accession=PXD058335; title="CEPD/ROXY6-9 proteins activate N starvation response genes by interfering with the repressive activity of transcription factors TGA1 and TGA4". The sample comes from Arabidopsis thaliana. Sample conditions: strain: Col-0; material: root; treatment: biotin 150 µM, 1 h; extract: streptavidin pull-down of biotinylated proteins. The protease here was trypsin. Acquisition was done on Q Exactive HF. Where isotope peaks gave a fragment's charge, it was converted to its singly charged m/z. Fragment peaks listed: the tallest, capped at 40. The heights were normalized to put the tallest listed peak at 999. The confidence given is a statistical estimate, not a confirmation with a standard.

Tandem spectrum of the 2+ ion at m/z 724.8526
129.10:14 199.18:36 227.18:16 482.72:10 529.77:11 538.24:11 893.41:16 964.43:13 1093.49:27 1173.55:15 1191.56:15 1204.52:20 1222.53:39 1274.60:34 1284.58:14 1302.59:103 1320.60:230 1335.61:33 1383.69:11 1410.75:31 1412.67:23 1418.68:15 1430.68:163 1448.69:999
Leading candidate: not identified